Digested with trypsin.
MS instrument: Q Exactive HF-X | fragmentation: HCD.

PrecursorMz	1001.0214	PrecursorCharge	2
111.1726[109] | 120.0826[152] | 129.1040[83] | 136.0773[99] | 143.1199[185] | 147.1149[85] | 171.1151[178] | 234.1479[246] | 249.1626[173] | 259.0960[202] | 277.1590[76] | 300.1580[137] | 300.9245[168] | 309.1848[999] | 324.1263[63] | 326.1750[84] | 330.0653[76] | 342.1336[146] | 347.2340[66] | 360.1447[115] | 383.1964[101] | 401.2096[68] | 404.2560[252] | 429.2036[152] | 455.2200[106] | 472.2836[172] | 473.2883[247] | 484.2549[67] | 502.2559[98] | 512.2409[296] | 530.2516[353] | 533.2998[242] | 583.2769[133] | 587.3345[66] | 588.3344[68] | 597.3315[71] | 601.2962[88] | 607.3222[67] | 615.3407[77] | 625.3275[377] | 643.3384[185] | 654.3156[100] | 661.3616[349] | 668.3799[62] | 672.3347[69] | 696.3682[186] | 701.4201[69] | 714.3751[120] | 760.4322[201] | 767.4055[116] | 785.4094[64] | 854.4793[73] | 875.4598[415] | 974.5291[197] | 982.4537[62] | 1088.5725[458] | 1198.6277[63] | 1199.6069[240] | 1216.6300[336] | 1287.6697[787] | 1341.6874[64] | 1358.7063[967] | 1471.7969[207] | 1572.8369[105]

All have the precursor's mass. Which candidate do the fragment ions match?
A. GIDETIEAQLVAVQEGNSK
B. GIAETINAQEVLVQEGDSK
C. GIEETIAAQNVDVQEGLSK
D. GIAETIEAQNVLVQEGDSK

C, i.e. GIEETIAAQNVDVQEGLSK. Series b and y, matched ions: 3 for A, 5 for B, 22 for C and 10 for D.

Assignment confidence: confident
Identified fragments: {"129.1040": "y1-H2O", "143.1199": "a2", "147.1149": "y1", "171.1151": "b2", "234.1479": "y2", "259.0960": "internal EE", "300.1580": "b3", "342.1336": "internal EET-H2O", "347.2340": "y3", "360.1447": "internal EET", "401.2096": "a4", "404.2560": "y4", "429.2036": "b4", "502.2559": "a5", "512.2409": "b5-H2O", "530.2516": "b5", "533.2998": "y5", "615.3407": "a6", "625.3275": "b6-H2O", "643.3384": "b6", "661.3616": "y6", "696.3682": "b7-H2O", "714.3751": "b7", "760.4322": "y7", "767.4055": "b8-H2O", "785.4094": "b8", "875.4598": "y8", "974.5291": "y9", "1088.5725": "y10", "1198.6277": "y11-H2O", "1199.6069": "y11-NH3", "1216.6300": "y11", "1287.6697": "y12", "1341.6874": "y13-NH3", "1358.7063": "y13", "1471.7969": "y14", "1572.8369": "y15"}